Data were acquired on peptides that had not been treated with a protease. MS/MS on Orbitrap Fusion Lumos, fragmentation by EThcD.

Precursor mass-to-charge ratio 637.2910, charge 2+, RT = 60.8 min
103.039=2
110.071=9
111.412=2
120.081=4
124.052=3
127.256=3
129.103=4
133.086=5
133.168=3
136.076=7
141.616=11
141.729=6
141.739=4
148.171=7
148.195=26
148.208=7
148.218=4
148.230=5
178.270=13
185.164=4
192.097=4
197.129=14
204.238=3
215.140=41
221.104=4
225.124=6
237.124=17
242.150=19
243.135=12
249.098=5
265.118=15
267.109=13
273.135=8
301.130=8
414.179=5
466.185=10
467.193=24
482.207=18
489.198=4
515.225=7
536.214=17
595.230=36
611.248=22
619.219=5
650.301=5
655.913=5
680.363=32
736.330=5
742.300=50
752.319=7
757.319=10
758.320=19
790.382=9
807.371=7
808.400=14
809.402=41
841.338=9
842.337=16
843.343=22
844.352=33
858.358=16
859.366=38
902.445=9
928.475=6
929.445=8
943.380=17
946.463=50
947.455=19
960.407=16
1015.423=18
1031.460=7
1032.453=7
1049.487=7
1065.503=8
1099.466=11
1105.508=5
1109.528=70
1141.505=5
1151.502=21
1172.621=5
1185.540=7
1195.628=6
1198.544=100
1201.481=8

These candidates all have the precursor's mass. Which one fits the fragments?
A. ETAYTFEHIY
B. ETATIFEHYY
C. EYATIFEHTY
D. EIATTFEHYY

D; EIATTFEHYY. Matches among the b, y, c and z ions: 2 for A, 11 for B, 2 for C and 17 for D.

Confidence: 0.99
Peaks accounted for: {"110.071": "immonium H", "120.081": "immonium F", "136.076": "immonium Y", "215.140": "a(2)", "225.124": "b(2)-H2O", "243.135": "b(2)", "249.098": "internal EH-H2O", "267.109": "internal EH", "273.135": "internal HY-CO", "301.130": "internal HY", "414.179": "internal FEH", "466.185": "z(3)", "467.193": "z(3)+H", "482.207": "y(3)", "515.225": "internal TFEH", "595.230": "z(4)", "611.248": "y(4)", "680.363": "c(6)", "742.300": "z(5)", "758.320": "y(5)", "808.400": "c(7)-H", "809.402": "c(7)", "841.338": "y(6)-H2O", "843.343": "z(6)", "844.352": "z(6)+H", "859.366": "y(6)", "929.445": "b(8)", "946.463": "c(8)", "960.407": "y(7)", "1015.423": "z(8)", "1031.460": "y(8)", "1109.528": "c(9)"}